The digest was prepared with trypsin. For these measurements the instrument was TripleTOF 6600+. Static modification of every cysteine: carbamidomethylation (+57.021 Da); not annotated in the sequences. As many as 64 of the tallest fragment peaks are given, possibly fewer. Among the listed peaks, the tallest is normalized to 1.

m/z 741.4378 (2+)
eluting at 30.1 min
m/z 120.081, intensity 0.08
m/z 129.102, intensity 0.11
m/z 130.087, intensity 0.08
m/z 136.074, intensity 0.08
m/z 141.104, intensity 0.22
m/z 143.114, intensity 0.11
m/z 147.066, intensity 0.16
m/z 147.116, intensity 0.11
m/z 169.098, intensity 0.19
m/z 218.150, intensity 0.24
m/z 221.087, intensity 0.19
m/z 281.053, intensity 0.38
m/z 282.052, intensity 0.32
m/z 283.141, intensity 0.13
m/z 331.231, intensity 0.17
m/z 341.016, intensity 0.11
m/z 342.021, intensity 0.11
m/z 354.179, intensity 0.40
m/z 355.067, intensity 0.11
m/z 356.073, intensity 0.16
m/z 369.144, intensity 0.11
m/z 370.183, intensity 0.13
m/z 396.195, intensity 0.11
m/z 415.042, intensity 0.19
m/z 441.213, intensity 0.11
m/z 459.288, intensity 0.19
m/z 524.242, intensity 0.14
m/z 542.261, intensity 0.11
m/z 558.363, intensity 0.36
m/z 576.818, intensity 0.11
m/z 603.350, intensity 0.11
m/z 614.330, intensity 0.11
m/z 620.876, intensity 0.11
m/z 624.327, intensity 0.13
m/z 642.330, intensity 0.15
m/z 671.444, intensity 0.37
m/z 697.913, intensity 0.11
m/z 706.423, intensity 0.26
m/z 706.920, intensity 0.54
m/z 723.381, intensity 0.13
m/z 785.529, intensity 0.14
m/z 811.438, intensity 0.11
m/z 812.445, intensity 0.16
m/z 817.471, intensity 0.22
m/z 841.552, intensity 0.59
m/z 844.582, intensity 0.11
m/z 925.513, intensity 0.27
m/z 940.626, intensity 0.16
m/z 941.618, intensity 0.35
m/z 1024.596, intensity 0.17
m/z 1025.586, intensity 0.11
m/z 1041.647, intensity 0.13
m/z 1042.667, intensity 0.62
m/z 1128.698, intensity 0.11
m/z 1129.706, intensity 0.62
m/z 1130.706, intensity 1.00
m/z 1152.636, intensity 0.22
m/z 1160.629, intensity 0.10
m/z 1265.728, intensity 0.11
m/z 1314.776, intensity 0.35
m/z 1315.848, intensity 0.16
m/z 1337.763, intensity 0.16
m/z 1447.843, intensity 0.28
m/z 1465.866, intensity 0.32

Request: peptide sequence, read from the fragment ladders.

The precursor is at m/z 741.4378, its charge is 2+, and its neutral mass is 1480.861 Da.

From a start of water plus a proton (19.018), the y ions read from the C-terminal end:
y1 147.116: +128.098 = K
y2 218.150: +71.034 = A
y3 331.231: +113.081 = L/I
y4 459.288: +128.057 = Q
y5 558.363: +99.075 = V
y6 671.444: +113.081 = L/I
y8 841.552: +170.108 = perhaps A + V, or G + L/I (order unknown)
y9 940.626: +99.074 = V
y11 1128.698: +188.072 = perhaps G + M, or S + T (order unknown)
What remains between the final y ion and the whole peptide (MH+)? 353.17 = a stretch that the mass alone does not identify

b series (read from the N-terminus; start 1.007, a proton):
b2 169.098: +168.091 = perhaps A + P (order unknown)
b4 354.179: +185.081 = perhaps A + N, or G + Q (order unknown)
b5 441.213: +87.034 = S
b6 542.261: +101.048 = T
b 811.438: +269.177 = perhaps L/I + R (order unknown)

That gives <168.091><185.081>STV<170.108>LVQLAK; these steps do not settle the rest. Leu and Ile weigh the same, so both are written L.

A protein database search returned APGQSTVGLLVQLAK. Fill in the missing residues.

168.091: AP, 168.090 by calculation
185.081: GQ, 185.080 by calculation
170.108: GL, 170.106 by calculation
The peptide's calculated mass is 1480.861 Da.

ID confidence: 99%
Peak labels: y1 147.116, y2 218.150, y3 331.231, y4 459.288, y5 558.363, y6 671.444, y8 841.552, y9 940.626, y10 1041.647, y11 1128.698, b2 169.098, b4 354.179, b5 441.213, b6 542.261, b9 811.438, y1-H2O 129.102, y1-NH3 130.087, b6-H2O 524.242, a2 141.104, int. PGQ 283.141